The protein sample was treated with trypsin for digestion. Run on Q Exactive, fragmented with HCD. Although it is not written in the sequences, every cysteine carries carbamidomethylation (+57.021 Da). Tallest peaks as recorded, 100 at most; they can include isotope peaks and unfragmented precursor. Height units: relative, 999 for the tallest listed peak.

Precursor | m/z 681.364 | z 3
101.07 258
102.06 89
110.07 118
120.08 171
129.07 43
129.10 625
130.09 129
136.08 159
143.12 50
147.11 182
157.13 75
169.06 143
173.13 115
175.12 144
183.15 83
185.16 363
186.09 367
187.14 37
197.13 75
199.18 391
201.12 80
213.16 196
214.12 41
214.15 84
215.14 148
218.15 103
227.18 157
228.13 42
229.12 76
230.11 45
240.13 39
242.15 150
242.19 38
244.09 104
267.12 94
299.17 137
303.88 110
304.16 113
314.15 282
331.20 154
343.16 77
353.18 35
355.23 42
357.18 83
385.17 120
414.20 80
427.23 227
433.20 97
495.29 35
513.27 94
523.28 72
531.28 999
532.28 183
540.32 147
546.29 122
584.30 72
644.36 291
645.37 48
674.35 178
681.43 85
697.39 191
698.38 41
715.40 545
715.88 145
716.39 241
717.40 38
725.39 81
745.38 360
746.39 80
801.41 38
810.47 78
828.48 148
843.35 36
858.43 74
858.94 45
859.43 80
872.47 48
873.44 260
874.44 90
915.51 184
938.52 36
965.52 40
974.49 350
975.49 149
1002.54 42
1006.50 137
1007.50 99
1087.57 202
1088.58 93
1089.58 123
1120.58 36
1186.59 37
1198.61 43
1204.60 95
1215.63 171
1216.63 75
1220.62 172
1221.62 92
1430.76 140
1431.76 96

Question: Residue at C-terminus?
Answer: Lysine, written K.

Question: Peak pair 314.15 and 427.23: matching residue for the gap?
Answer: Spacing 113.08 -> leucine or isoleucine (L/I), residue mass 113.08.

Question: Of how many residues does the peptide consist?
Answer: Number of residues: 20.

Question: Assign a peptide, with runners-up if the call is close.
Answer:
* GQQILGQLDSSSLALPSEAK - 0.99

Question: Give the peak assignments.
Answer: imm Q (101.07) | imm E (102.06) | y1-H2O (129.10) | y1-NH3 (130.09) | y1 (147.11) | b2-NH3 (169.06) | b2 (186.09) | y2-NH3 (201.12) | y2 (218.15) | int. LGQ (299.17) | b3 (314.15) | int. QIL (355.23) | int. QLD (357.18) | int. PSEA (385.17) | int. GQLD (414.20) | b4 (427.23) | y5-H2O (513.27) | b5-NH3 (523.28) | y5 (531.28) | y5 iso1 (532.28) | b5 (540.32) | y6 (644.36) | y6 iso1 (645.37) | y7-H2O (697.39) | y7 (715.40) | b7 (725.39) | y8-H2O (810.47) | y8 (828.48) | y9 (915.51) | y10 (1002.54) | y11 (1089.58) | y12-H2O (1186.59) | y12 (1204.60)